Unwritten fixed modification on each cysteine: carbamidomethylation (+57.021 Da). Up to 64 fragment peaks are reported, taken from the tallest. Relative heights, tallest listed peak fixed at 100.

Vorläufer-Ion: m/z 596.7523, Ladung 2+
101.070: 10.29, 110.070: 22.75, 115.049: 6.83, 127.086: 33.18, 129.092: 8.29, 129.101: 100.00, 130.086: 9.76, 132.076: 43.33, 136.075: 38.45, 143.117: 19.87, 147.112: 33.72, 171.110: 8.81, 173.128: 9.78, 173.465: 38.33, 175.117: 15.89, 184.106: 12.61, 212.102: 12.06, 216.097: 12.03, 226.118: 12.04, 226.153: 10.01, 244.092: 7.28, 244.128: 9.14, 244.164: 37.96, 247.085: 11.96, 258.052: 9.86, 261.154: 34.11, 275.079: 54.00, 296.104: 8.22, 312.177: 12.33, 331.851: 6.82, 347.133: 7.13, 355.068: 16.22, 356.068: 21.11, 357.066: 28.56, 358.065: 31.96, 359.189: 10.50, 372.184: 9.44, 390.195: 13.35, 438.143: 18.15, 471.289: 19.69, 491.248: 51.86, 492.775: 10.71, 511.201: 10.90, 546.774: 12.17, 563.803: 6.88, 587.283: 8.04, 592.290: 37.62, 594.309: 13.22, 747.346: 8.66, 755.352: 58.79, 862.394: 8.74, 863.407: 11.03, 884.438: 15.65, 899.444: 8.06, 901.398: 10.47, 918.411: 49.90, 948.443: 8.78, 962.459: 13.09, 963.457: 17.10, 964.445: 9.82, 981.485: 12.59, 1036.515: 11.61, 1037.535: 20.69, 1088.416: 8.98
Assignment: NCYYTTENK (confidence 99%)
Monoisotopic mass: 1191.4866 Da | Protein's organism: Labeo rohita | Precursor neutral mass: 1191.490 Da | Residues the ladder does not order: N1-C2
Assignments: 129.101 (y1-H2O+), 130.086 (y1-NH3+), 136.075 (immonium Y), 147.112 (y1+), 244.128 (y2-NH3+), 247.085 (a2+), 258.052 (b2-NH3+), 261.154 (y2+), 275.079 (b2+), 372.184 (y3-H2O+), 390.195 (y3+), 438.143 (b3+), 491.248 (y4+), 592.290 (y5+), 755.352 (y6+), 918.411 (y7+)

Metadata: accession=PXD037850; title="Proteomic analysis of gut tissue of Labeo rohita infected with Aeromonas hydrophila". Organism of origin: Labeo rohita. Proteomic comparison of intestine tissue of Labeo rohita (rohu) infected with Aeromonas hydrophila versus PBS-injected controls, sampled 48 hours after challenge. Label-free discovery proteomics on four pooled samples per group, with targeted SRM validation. The sample: material: intestine tissue; treatment: vehicle (PBS injection); time: 48 hours post infection. The digest was prepared with trypsin. Recorded with HCD fragmentation (instrument: Orbitrap Fusion).